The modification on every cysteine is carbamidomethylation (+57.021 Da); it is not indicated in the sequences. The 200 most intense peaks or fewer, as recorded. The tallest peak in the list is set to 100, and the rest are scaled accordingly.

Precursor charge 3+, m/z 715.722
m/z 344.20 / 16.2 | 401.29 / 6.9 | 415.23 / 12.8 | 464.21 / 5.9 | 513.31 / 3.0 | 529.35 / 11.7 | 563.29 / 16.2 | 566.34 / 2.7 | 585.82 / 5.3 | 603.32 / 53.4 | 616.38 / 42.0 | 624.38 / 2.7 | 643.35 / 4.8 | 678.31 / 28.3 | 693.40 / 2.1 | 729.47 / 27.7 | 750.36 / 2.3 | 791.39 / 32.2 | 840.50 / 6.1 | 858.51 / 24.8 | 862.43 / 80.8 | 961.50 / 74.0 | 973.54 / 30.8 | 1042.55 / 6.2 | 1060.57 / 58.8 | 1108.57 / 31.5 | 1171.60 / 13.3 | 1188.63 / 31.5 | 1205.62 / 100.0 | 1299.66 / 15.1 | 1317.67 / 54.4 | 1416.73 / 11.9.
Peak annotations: y3 at 401.29; y4 at 529.35; y10-H2O^2 at 585.82; y5 at 616.38; b7-H2O at 624.38; y6 at 729.47; y7-H2O at 840.50; y7 at 858.51; y8 at 973.54; y9-H2O at 1042.55; y9 at 1060.57; y10-NH3 at 1171.60; y10 at 1188.63; y11-H2O at 1299.66; y11 at 1317.67; y12 at 1416.73
Suggested sequence: AVLVGTTSVEQSDELSQLLR
Posterior probability: 0.99
PTMs: none; Formula: C91H157N25O34; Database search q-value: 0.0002; Observed mass: 2144.144 Da
Likely interfering peptide: LIPFVALDVSSDR (2+, m/z 716.40): y4 at 464.21; y6 at 678.31; y7 at 791.39; y8 at 862.43; y9 at 961.50; y10 at 1108.57; y11 at 1205.62

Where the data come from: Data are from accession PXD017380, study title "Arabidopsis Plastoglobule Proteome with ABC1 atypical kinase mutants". The origin of the sample is Arabidopsis thaliana. Recorded for this sample: strain: Col-0; time: 2.5 weeks growth; medium: soil, 16 hour photoperiod. Digest: trypsin. The instrument used was Q Exactive.